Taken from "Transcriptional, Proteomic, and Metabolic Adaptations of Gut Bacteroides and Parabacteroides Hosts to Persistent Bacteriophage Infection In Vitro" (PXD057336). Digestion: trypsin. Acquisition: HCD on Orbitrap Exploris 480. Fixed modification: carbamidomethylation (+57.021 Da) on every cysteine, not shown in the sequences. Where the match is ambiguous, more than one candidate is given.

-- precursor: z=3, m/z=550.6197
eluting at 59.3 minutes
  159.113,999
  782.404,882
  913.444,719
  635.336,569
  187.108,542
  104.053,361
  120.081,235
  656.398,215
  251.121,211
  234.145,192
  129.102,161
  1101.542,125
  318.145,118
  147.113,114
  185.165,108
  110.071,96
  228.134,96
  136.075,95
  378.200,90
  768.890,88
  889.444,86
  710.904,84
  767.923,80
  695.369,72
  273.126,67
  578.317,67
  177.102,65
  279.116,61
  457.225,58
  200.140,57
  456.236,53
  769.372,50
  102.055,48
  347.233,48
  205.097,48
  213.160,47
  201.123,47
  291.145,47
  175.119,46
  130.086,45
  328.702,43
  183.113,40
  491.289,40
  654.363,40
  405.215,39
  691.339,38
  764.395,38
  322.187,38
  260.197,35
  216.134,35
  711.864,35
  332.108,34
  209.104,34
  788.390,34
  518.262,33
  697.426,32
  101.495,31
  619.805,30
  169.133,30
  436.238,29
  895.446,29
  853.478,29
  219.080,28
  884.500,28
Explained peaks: y1+ (147.11) | y2+ (260.20) | y10+ (1101.54) | y11++ (619.81) | y13++ (711.86) | y14++ (768.89) | b2+ (228.13) | y1-H2O+ (129.10) | y1-NH3+ (130.09) | a2+ (200.14) | immonium E (102.06) | immonium H (110.07)
Proposed peptide: INIAHPDIDNASELK
Confidence in the match: 90%
Mods: none
Elemental formula: C71H116N20O25
Calculated monoisotopic mass: 1648.8420 Da
Backbone bonds with an ion: 6 of 14
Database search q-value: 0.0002
Observed mass: 1648.837 Da
Residues whose order the peaks leave open: I3-A4, P6-E13
Probable second peptide in the scan: SVMFGSLSGSK (2+, m/z 550.28): b2+ (187.11) | y2+ (234.15) | b3+ (318.15) | y4+ (378.20) | y6+ (578.32) | y7+ (635.34) | y8+ (782.40) | y9+ (913.44)